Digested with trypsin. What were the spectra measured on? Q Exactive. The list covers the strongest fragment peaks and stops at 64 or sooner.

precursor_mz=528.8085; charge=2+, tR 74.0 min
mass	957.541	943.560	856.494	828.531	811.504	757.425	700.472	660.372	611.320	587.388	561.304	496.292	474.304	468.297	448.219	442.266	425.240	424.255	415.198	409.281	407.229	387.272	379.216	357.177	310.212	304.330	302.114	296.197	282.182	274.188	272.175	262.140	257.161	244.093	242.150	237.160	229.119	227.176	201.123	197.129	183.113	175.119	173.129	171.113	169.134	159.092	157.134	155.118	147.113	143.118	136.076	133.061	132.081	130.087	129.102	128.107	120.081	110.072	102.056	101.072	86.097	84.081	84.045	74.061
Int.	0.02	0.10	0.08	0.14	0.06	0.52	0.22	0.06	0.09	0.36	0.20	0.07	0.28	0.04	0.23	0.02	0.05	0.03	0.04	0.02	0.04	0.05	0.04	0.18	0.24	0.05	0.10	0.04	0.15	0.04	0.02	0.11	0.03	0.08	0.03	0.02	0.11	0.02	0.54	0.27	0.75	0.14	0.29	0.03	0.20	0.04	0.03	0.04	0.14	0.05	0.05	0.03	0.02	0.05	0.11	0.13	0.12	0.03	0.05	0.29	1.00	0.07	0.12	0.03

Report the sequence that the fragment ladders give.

The neutral mass calculated from the precursor m/z 528.8085 and charge 2+ is 1055.602 Da.

y ladder (C-terminus first), start = water + proton (19.018):
y1 147.113: +128.095 = K
y2 262.140: +115.027 = D
y3 448.219: +186.079 = W
y4 561.304: +113.085 = L/I
y5 660.372: +99.068 = V
y6 757.425: +97.053 = P
y7 856.494: +99.069 = V
y8 957.541: +101.047 = T
Last y ion to whole peptide (MH+): 99.07 = V

The matched peptide is VTVPVLWDK, calculated mass 1055.602 Da. These steps cannot tell L from I.

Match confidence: confident, 99%
Assigned peaks:
- 74.061: imm T
- 84.081: imm K-NH3
- 86.097: imm L/I
- 129.102: y1-H2O
- 130.087: y1-NH3
- 147.113: y1
- 159.092: imm W
- 169.134: int VP-CO
- 173.129: a2
- 183.113: b2-H2O
- 197.129: int VP
- 201.123: b2
- 262.140: y2
- 282.182: b3-H2O
- 296.197: int VPV
- 302.114: int WD
- 310.212: int PVL
- 379.216: y6(2+)
- 409.281: int VPVL
- 415.198: int LWD
- 448.219: y3
- 496.292: int PVLW
- 561.304: y4
- 611.320: int PVLWD
- 660.372: y5
- 757.425: y6
- 856.494: y7
- 957.541: y8